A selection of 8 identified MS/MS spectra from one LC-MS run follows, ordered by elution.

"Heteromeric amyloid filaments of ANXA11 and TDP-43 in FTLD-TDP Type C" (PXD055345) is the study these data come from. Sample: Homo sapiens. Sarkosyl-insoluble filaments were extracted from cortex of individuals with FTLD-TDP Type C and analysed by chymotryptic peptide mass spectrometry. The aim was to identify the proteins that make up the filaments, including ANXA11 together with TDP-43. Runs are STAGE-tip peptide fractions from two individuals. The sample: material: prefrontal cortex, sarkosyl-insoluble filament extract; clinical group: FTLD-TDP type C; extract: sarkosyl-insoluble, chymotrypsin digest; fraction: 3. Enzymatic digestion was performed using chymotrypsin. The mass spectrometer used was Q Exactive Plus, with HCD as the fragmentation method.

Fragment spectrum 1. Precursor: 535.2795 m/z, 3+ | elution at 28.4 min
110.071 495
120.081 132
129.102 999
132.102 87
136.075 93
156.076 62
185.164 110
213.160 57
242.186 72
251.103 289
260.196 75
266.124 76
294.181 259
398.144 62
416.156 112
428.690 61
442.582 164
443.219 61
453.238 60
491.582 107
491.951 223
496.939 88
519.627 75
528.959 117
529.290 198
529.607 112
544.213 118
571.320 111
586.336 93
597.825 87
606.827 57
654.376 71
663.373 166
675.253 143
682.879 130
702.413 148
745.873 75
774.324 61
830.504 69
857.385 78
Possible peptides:
  DYHQMVKGGKAEKL	99%
Peak identities: imm. H 110.071 | y1+ 132.102 | imm. Y 136.075 | y2-H2O+ 242.186 | a2+ 251.103 | y2+ 260.196 | b3-H2O+ 398.144 | b3+ 416.156 | y12+++ 442.582 | y13+++ 496.939 | precursor-NH3+++ 529.607 | b4+ 544.213 | y12++ 663.373 | b5+ 675.253 | y7+ 702.413 | b6+ 774.324 | y8+ 830.504

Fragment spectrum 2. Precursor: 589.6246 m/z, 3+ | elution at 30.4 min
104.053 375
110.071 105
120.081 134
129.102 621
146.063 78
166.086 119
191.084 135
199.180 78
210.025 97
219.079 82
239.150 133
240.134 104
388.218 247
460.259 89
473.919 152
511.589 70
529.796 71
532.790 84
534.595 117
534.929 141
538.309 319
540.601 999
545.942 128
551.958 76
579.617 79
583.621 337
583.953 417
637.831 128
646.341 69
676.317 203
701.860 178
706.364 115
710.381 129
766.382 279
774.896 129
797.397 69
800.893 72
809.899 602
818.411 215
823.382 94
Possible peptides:
  MSEQSERPRGRISSF	99%
Peak identities: imm. M 104.053 | imm. F 120.081 | y1+ 166.086 | a2+ 191.084 | b2+ 219.079 | y8++ 460.259 | y12+++ 473.919 | y9-NH3++ 529.796 | y9++ 538.309 | y14+++ 545.942 | precursor-H2O+++ 583.621 | precursor-NH3+++ 583.953 | y11-NH3++ 637.831 | y11++ 646.341 | y12-NH3++ 701.860 | y12++ 710.381 | y13-NH3++ 766.382 | y13++ 774.896 | y14-NH3++ 809.899 | y14++ 818.411

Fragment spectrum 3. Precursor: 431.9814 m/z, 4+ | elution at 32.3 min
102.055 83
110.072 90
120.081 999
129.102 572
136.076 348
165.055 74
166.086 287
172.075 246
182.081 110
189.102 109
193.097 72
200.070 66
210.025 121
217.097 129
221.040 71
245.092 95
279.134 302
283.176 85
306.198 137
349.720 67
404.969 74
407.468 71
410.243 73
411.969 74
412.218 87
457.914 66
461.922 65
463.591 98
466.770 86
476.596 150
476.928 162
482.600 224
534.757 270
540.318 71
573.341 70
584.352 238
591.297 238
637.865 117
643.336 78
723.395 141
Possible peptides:
  DGRKIKVKGYENGNF	90%
Peak identities: imm. E 102.055 | imm. F 120.081 | imm. Y 136.076 | y1+ 166.086 | b6++ 349.720 | b12+++ 463.591 | b13+++ 482.600 | b10++ 573.341 | b11++ 637.865 | b13++ 723.395

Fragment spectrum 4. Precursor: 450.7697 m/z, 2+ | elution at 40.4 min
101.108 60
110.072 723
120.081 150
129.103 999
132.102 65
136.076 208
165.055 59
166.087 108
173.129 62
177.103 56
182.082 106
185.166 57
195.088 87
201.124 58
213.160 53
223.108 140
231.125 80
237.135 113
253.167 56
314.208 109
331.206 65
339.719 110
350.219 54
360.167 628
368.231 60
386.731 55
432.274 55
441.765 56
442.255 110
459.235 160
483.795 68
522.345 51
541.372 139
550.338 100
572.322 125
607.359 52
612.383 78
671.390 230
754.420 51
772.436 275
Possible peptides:
  KTVIVHGF	99%
Peak identities: a1+ 101.108 | imm. H 110.072 | imm. F 120.081 | y1+ 166.087 | int(TV-CO) 173.129 | int(VI-CO) 185.166 | int(HG) 195.088 | int(TV) 201.124 | int(VI) 213.160 | y2+ 223.108 | int(VH) 237.135 | int(TVI) 314.208 | b6-NH3++ 331.206 | b6++ 339.719 | int(IVH) 350.219 | y3+ 360.167 | b7++ 368.231 | precursor-H2O++ 441.765 | precursor-NH3++ 442.255 | y4+ 459.235 | b5+ 541.372 | y5+ 572.322 | y6+ 671.390 | y7-H2O+ 754.420 | y7+ 772.436

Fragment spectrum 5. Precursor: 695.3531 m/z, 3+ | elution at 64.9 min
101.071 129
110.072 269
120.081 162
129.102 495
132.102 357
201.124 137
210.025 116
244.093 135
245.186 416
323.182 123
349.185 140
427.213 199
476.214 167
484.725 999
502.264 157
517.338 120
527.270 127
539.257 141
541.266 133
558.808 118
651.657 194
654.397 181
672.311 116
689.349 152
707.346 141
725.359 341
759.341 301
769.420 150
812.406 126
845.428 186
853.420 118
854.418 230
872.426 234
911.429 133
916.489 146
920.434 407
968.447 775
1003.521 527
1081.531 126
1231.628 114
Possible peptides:
  KGHTDSVQDISFDHSGKLL	99%
Peak identities: imm. Q 101.071 | imm. H 110.072 | imm. F 120.081 | y1+ 132.102 | int(IS) 201.124 | int(QD) 244.093 | y2+ 245.186 | b3+ 323.182 | b8++ 427.213 | b9-NH3++ 476.214 | b9++ 484.725 | y9++ 502.264 | y5+ 517.338 | b5+ 539.257 | b10++ 541.266 | y10++ 558.808 | y6+ 654.397 | precursor-H2O+++ 689.349 | b7-H2O+ 707.346 | b7+ 725.359 | y7+ 769.420 | b8+ 853.420 | y16-H2O++ 872.426 | b17-H2O++ 911.429 | y8+ 916.489 | b17++ 920.434 | b9+ 968.447 | y9+ 1003.521 | b10+ 1081.531 | y11+ 1231.628

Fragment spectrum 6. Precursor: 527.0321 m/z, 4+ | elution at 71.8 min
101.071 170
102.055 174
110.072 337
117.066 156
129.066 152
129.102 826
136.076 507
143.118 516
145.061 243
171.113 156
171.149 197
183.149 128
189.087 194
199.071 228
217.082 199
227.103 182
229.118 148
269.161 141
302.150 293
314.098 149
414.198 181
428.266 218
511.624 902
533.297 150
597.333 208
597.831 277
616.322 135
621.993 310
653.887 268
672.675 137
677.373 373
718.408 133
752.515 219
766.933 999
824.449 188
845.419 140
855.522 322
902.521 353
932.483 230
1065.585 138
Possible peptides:
  AGIDTDPELKYPKGAGRVAF	99%
Peak identities: a2+ 101.071 | imm. E 102.055 | b2+ 129.066 | imm. Y 136.076 | int(GI-CO) 143.118 | int(GI) 171.113 | int(DT-CO) 189.087 | int(DT-H2O) 199.071 | int(DT) 217.082 | int(PE) 227.103 | int(ID) 229.118 | y8+++ 269.161 | y14+++ 511.624 | y10++ 533.297 | y17+++ 621.993 | y12++ 653.887 | y7+ 677.373 | y13++ 718.408 | y14++ 766.933 | y15++ 824.449 | y9+ 902.521 | y17++ 932.483 | y10+ 1065.585

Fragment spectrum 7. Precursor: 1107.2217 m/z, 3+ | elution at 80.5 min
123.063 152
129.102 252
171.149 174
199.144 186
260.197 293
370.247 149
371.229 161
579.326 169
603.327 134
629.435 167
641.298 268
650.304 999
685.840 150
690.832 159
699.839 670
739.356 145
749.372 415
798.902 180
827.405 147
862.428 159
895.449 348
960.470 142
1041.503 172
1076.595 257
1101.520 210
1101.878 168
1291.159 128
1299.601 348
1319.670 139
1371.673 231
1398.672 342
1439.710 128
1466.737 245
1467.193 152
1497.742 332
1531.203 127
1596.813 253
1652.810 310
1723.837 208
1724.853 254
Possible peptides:
  VVTAAHC(cam)GVTTSDVVVAGEFDQGSSSEKIQKL	99%
Peak identities: a2+ 171.149 | b2+ 199.144 | y2+ 260.197 | y3-H2O+ 370.247 | b4+ 371.229 | b6+ 579.326 | y5+ 629.435 | b13-H2O++ 641.298 | b13++ 650.304 | b14-H2O++ 690.832 | b14++ 699.839 | b7+ 739.356 | b15++ 749.372 | b16++ 798.902 | y16++ 862.428 | b9+ 895.449 | y10+ 1076.595 | y25++ 1291.159 | b13+ 1299.601 | y12+ 1319.670 | b14+ 1398.672 | y27++ 1439.710 | y13+ 1466.737 | b15+ 1497.742 | b16+ 1596.813 | y15+ 1652.810 | y16+ 1723.837 | b18+ 1724.853

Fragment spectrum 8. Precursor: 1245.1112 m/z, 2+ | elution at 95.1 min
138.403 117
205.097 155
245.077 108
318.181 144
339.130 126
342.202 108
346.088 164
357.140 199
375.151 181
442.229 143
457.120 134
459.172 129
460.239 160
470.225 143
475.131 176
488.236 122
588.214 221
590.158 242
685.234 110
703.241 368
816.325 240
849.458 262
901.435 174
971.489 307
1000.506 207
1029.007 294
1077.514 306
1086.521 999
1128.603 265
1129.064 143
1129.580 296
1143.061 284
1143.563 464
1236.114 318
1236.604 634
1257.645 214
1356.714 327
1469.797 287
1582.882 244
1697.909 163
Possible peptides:
  ETSGIGEARVKEVLLDEDDDLW	99%
Peak identities: y1+ 205.097 | int(DE) 245.077 | y2+ 318.181 | int(EVL) 342.202 | int(DDD) 346.088 | b4-H2O+ 357.140 | b4+ 375.151 | int(DDDL) 459.172 | a5+ 460.239 | b5-H2O+ 470.225 | int(DEDD) 475.131 | b5+ 488.236 | b16++ 849.458 | b9+ 901.435 | b18++ 971.489 | b10+ 1000.506 | b19++ 1029.007 | b20-H2O++ 1077.514 | b20++ 1086.521 | b11+ 1128.603 | b21++ 1143.061 | b21++ isotope 1143.563 | precursor-NH3++ 1236.604 | b12+ 1257.645 | b13+ 1356.714 | b14+ 1469.797 | b15+ 1582.882 | b16+ 1697.909